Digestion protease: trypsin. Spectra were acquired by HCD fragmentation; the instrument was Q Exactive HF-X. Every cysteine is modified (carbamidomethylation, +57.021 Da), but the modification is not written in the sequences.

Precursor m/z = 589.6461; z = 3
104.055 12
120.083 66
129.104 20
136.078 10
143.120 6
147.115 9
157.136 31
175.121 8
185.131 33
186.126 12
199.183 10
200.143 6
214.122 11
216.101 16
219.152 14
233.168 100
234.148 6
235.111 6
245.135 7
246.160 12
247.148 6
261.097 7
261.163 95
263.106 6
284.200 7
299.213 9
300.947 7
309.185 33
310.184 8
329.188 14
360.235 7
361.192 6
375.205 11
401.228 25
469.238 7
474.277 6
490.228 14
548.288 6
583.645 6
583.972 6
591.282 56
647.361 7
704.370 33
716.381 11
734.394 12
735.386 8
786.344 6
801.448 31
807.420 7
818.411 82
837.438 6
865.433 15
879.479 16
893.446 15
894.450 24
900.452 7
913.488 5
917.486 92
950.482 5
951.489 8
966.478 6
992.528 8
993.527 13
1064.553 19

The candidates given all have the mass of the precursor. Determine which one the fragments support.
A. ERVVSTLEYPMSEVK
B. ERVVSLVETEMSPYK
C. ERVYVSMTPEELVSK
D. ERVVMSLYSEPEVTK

Option C: ERVYVSMTPEELVSK. The b and y ion matches total 1 for A, 1 for B, 9 for C and 1 for D.

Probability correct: 99%
Marked peaks: 104.055 is immonium M; 129.104 is y1-H2O; 136.078 is immonium Y; 147.115 is y1; 234.148 is y2; 401.228 is y7^2; 548.288 is b4; 583.645 is precursor-H2O^3; 583.972 is precursor-NH3^3; 647.361 is b5; 716.381 is b6-H2O; 734.394 is b6; 801.448 is y7; 837.438 is a7; 865.433 is b7; 966.478 is b8